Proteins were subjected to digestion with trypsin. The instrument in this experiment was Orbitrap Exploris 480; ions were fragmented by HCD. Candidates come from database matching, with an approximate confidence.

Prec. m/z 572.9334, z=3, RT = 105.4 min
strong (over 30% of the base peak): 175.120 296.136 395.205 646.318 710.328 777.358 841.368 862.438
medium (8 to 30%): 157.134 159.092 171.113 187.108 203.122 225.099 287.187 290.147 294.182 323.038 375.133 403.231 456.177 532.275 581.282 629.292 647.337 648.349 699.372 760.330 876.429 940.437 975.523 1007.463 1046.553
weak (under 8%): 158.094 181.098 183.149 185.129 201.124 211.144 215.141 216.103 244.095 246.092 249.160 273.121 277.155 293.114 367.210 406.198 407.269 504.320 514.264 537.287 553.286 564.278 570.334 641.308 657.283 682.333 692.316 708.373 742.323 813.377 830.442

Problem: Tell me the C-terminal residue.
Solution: Arginine, i.e. R.

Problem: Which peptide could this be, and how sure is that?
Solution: SHAVWEMVMNELDR 99%

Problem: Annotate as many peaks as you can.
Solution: {"158.094": "y1-NH3", "159.092": "imm(W)", "171.113": "internal-AV", "175.120": "y1", "225.099": "b2", "244.095": "internal-NE", "246.092": "internal-MN", "273.121": "y2-NH3", "290.147": "y2", "296.136": "b3", "367.210": "a4", "375.133": "internal-MNE", "395.205": "b4", "403.231": "y3", "514.264": "y4-H2O", "532.275": "y4", "553.286": "a5", "581.282": "b5", "629.292": "y5-NH3", "646.318": "y5", "682.333": "a6", "692.316": "b6-H2O", "710.328": "b6", "760.330": "y6-NH3", "777.358": "y6", "813.377": "a7", "841.368": "b7", "876.429": "y7", "940.437": "b8", "1007.463": "y8"}

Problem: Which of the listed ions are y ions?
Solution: y1, y2, y3, y4, y5, y6, y7 and y8.

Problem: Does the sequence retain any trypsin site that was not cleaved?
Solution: No missed cleavages.

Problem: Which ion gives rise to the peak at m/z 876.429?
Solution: The ion y7 gives the peak at m/z 876.429; it corresponds to the last 7 residues (VMNELDR), charge 1+.

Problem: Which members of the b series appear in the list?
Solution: b2, b3, b4, b5, b6, b7 and b8.